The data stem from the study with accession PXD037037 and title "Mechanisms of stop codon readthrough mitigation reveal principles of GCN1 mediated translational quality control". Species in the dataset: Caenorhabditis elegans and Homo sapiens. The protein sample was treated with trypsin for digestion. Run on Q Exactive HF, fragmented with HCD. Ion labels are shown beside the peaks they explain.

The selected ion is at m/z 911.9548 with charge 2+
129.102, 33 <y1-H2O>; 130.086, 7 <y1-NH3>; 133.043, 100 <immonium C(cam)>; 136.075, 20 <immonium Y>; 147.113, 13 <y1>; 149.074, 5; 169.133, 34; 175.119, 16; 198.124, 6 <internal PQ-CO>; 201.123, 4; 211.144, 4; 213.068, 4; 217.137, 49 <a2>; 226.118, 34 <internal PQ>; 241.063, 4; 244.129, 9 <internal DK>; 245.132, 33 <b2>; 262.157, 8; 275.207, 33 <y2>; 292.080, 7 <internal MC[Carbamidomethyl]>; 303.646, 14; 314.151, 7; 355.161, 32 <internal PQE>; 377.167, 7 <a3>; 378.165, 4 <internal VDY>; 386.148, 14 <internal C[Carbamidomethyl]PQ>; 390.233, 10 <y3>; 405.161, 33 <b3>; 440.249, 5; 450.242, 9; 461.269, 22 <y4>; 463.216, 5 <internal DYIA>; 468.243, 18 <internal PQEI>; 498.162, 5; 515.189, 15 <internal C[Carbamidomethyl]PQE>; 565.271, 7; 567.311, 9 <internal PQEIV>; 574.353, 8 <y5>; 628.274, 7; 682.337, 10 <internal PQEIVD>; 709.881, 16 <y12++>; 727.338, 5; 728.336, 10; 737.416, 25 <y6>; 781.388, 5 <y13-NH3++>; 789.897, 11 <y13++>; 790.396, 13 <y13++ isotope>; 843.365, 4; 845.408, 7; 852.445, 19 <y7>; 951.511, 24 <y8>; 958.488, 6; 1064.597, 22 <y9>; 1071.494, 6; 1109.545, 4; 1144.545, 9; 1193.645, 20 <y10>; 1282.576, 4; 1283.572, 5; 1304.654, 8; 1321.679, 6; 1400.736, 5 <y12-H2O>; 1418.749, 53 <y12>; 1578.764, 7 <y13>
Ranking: {"LMC[Carbamidomethyl]PQEIVDYIADKK": "99%"}
PTMs: carbamidomethylation on C3
Formula: C80H131N19O25S2
Bonds covered: 12 of 14
Observed mass: 1821.895 Da